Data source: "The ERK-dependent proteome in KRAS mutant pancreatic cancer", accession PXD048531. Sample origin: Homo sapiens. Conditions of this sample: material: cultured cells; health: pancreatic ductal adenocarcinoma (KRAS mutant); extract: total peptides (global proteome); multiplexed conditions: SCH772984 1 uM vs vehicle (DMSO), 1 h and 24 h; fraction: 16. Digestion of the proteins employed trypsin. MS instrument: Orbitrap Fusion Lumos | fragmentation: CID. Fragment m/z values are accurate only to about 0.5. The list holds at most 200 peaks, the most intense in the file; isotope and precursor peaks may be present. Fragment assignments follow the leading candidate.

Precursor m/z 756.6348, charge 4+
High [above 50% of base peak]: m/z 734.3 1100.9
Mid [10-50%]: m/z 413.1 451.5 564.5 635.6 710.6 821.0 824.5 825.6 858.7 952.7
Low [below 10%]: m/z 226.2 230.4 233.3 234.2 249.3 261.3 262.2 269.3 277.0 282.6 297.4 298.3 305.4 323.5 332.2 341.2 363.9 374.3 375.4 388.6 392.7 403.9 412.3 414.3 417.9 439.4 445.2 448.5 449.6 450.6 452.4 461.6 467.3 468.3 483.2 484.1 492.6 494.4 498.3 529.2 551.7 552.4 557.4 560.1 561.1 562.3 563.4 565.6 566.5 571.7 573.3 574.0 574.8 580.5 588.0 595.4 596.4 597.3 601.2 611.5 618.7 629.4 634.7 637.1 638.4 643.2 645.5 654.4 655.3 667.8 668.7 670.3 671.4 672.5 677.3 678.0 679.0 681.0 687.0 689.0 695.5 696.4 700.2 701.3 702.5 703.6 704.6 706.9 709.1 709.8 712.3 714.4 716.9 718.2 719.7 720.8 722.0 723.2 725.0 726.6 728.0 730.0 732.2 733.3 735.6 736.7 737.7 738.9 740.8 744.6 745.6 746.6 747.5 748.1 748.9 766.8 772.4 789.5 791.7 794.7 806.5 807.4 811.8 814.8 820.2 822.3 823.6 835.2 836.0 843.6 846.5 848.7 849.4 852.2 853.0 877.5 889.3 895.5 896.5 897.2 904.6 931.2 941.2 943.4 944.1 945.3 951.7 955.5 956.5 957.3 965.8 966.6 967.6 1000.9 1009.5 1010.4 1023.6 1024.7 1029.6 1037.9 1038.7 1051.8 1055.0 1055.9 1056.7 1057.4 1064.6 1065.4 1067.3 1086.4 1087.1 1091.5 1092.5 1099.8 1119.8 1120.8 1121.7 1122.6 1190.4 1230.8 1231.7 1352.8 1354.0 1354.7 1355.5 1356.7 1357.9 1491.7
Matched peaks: y1 +K(tmtpro) (451.5), y2 +L (564.5), y4 +PY (824.5), y4^2 (413.1), y5^2 +A (448.5), y8^2 +PGA (561.1), b9^2 (746.6), b13^2 (952.7), b13^3 (635.6), b15^3 +PG (687.0), b16^2 +A (1065.4), b17^2 +A (1100.9), b17^3 (734.3), b19^3 +PY (821.0), b20^3 +L (858.7), b16^3 or y3-NH3 (710.6), y1+i (452.4), y2+i (565.6), y4+i (825.6)
Proposed sequence: (tmtpro)-YC(cam)RPESQEHPEADPGAAPYLK(tmtpro) [strong]
Theoretical neutral mass: 3022.5104 Da | Error: -0.1 ppm | Share of listed intensity explained: 85% | Cleavages seen: 7 of 20 | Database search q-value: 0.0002